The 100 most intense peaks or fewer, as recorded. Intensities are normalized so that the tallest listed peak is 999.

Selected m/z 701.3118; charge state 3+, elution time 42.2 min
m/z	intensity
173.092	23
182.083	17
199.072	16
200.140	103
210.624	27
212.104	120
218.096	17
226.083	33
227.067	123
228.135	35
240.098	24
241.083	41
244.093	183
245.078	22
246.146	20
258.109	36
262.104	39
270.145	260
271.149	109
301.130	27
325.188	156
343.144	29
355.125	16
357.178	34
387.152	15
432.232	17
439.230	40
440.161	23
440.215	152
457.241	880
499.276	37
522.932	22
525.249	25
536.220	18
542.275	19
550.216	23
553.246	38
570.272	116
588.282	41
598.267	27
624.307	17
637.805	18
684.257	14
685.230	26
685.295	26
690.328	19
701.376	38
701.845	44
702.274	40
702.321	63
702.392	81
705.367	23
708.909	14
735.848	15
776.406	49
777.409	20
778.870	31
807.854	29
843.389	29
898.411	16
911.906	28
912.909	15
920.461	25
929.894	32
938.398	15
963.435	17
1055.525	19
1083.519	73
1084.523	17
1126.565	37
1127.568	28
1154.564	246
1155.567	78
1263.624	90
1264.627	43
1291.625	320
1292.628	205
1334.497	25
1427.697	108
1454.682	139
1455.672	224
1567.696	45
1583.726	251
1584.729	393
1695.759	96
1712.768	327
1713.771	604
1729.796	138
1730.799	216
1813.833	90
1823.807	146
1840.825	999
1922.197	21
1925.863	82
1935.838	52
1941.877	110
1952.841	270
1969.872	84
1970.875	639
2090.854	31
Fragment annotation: 262.104 y2, 228.135 b2, 705.367 b6, 776.406 b7, 920.461 b9, 1083.519 b10, 1154.564 b11, 1291.625 b12, 1454.682 b13, 1583.726 b14, 1712.768 b15, 1840.825 b16, 1969.872 b17, 244.093 y2-H2O, 245.078 y2-NH3, 1970.875 y17-NH3, 637.805 b12-NH3 2+, 1695.759 b15-NH3, 1823.807 b16-NH3, 911.906 b16-H2O 2+, 1952.841 b17-NH3, 200.140 a2, 1055.525 a10, 1126.565 a11, 1263.624 a12, 1941.877 a17, 240.098 int(EQ-H2O), 258.109 int(EQ), 301.130 int(HY), 387.152 int(EEQ), 550.216 int(YEEQ), 777.409 b7 13C, 1084.523 b10 13C, 1127.568 a11 13C, 1155.567 b11 13C, 1264.627 a12 13C, 1292.628 b12 13C, 1584.729 b14 13C, 1713.771 b15 13C
Shortlist: {"NLGRTYASGYAHYEEQEN": 0.99}
Mods: none | Elemental formula: C90H128N26O33 | Theoretical neutral mass: 2100.9137 Da | Precursor mass error: -0.1 ppm | Explained intensity: 59% | Cleavages seen: 12 of 17 | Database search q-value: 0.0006 | Protein match: Zinc finger protein 330 (ZNF330, Q9Y3S2) | Residues: 303-320 | Observed mass: 2100.914 Da | Order not shown by the fragments: N1-L2, G3-Y6, S8-G9

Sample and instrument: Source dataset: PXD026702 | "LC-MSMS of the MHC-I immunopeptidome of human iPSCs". This sample is of Homo sapiens origin. Sample details: strain: Fibro-iPSC; material: cells; treatment: untreated; extract: MHC class I immunoprecipitation (W6/32). Enzyme: none (no digestion step). Mass spectrometer: Q Exactive HF.